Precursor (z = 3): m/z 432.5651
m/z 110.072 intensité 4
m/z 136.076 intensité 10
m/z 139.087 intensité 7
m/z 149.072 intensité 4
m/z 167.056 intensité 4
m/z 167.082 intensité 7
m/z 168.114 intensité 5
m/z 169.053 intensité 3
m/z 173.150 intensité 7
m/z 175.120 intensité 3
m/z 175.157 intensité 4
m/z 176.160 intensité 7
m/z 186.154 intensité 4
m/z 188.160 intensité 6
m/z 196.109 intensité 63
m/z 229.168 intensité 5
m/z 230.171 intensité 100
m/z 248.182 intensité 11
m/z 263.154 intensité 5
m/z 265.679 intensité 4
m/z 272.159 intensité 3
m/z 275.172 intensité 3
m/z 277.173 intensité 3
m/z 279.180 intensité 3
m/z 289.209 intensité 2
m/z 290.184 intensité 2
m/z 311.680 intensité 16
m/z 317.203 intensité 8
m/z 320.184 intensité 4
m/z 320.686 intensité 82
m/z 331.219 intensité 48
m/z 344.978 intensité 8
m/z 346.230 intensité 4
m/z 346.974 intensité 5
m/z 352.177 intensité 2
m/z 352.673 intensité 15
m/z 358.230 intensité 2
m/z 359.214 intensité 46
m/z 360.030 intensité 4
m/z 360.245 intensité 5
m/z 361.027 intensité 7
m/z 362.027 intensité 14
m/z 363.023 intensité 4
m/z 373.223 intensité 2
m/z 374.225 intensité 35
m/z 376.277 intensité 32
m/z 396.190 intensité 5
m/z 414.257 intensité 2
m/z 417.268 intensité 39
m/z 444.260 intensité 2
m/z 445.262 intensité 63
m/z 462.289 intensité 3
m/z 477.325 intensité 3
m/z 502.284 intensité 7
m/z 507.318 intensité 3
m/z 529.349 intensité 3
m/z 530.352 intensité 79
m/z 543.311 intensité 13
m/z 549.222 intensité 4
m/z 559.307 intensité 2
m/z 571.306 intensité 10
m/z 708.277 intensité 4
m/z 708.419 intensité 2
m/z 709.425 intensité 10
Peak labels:
  376.277 y1 +K[TMT6plex]
  530.352 y3 +PG
  265.679 y3^2
  317.203 b1 +[TMT6plex]-S
  374.225 b2 +G
  445.262 b3 +A
  502.284 b4 +G
  571.306 b5-H3PO4
  289.209 a1
  346.230 a2
  417.268 a3
  230.171 intact tag
Rank 1: [TMT6plex]-SGAGS[Phospho]PPGK[TMT6plex] (almost certain)
Modifications: a TMT 6/10/11-plex tag on the N-terminus, phosphorylation on S5 and a TMT 6/10/11-plex tag on K9
Molecular formula: C47[13C]8H93N12[15N]2O19P
Mass error: +3.6 ppm
Share of listed intensity explained: 44%
Bond coverage: 6 of 8
Species: Mus musculus
Order not fixed by the main ion series: S5-P6, P7-G8

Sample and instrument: Sample source (organism): Mus musculus. Experimental condition: strain: C57BL/6J; material: pancreatic islets.